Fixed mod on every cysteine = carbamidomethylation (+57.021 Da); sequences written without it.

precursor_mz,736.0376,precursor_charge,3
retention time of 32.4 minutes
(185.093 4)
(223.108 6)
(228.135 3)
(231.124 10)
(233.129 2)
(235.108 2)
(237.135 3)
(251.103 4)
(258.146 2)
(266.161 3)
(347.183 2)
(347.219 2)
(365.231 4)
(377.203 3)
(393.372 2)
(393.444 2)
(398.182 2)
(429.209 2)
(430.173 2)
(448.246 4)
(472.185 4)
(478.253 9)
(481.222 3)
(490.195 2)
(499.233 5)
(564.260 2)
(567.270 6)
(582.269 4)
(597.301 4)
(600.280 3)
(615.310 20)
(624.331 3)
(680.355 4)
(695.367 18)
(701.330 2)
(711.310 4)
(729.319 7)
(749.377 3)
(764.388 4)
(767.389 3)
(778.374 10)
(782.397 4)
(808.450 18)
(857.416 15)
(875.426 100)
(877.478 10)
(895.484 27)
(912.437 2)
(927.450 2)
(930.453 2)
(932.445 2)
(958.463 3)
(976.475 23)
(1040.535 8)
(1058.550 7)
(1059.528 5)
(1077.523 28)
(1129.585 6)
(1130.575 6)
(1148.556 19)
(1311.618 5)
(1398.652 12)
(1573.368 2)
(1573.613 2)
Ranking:
1. KHVQMAISYATTPYHTTEK - 0.99
Error: +1.0 ppm
Cleavages seen: 15 of 18
Protein: Oxaloacetate decarboxylase alpha chain (oadA, A0A0B7GW12)
Measured neutral mass: 2205.091 Da
Cleavage: one end was not made by the enzyme
Residues whose order the peaks leave open: K1-H2, T17-K19
Explained peaks: 223.108 [int(SY-28)] | 228.135 [int(VQ)] | 235.108 [int(YA)] | 237.135 [int(HV)] | 251.103 [int(SY)] | 258.146 [y2-18] | 266.161 [b2] | 347.219 [b3-18] | 365.231 [b3] | 377.203 [y3] | 398.182 [int(PYH)] | 429.209 [y7-18^2] | 448.246 [b8^2] | 478.253 [y4] | 499.233 [int(TPYH)] | 597.301 [y5-18] | 600.280 [int(PYHTT)] | 615.310 [y5] | 624.331 [b5] | 695.367 [b6] | 729.319 [int(PYHTTE)] | 778.374 [y6] | 808.450 [b7] | 857.416 [y15^2] | 875.426 [y7] | 877.478 [b8-18] | 895.484 [b8] | 912.437 [y16-18^2] | 958.463 [y8-18] | 976.475 [y8] | 1040.535 [b9-18] | 1058.550 [b9] | 1077.523 [y9] | 1129.585 [b10] | 1148.556 [y10] | 1311.618 [y11] | 1398.652 [y12]

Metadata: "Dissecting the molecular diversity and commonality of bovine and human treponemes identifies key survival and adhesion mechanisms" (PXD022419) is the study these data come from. Recorded for this sample: organism: Treponema phagedenis; material: cell pellet. The proteins underwent trypsin digestion. Acquisition was done on Q Exactive.